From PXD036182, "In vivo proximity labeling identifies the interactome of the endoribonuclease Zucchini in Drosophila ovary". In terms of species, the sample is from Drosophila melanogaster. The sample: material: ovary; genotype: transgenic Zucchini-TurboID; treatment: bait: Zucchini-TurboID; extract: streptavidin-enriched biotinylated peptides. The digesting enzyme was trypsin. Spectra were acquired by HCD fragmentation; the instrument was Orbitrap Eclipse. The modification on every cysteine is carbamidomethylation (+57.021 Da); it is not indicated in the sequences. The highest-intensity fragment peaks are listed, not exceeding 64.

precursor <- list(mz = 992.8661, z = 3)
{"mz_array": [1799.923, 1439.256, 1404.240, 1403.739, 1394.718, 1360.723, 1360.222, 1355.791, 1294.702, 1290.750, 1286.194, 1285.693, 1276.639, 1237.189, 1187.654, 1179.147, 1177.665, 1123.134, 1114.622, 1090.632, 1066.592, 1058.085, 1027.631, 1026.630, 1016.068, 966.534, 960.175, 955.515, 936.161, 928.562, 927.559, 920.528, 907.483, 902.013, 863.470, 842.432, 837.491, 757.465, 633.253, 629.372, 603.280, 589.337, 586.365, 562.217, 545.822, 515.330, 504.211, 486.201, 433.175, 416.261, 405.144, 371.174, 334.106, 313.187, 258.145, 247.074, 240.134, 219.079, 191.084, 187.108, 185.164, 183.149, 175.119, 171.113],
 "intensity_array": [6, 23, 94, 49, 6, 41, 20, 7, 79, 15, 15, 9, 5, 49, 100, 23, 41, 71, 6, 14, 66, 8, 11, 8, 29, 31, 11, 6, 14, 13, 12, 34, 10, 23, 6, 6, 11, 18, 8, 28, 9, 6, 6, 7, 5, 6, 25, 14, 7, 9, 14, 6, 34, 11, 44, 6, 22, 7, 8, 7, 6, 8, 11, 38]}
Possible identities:
- VASMDVELTVEERNLLSVAYKNVIGAR - 99%
Modifications: none | Error: +0.5 ppm | Bonds covered: 21 of 26 | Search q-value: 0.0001 | Order not shown by the fragments: R13-L15, V18-A19, I24-A26
Peak identities: 175.119 (y1), 416.261 (y4), 515.330 (y5), 629.372 (y6), 757.465 (y7), 920.528 (y8), 1090.632 (y10), 545.822 (y10^2+), 1177.665 (y11), 589.337 (y11^2+), 1290.750 (y12), 837.491 (y15^2+), 902.013 (y16^2+), 966.534 (y17^2+), 1016.068 (y18^2+), 1066.592 (y19^2+), 1123.134 (y20^2+), 1187.654 (y21^2+), 1237.189 (y22^2+), 1294.702 (y23^2+), 1360.222 (y24^2+), 1403.739 (y25^2+), 936.161 (y25^3+), 1439.256 (y26^2+), 171.113 (b2), 258.145 (b3), 504.211 (b5), 603.280 (b6), 1799.923 (b16), 1058.085 (y19-NH3^2+), 1114.622 (y20-NH3^2+), 1179.147 (y21-NH3^2+), 1285.693 (y23-H2O^2+), 1286.194 (y23-NH3^2+), 240.134 (b3-H2O), 371.174 (b4-H2O), 486.201 (b5-H2O), 187.108 (int. SV), 191.084 (int. SM-CO), 219.079 (int. SM), 247.074 (int. MD), 334.106 (int. SMD), 405.144 (int. ASMD), 433.175 (int. SMDV), 1360.723 (y24^2+ iso1), 1404.240 (y25^2+ iso1)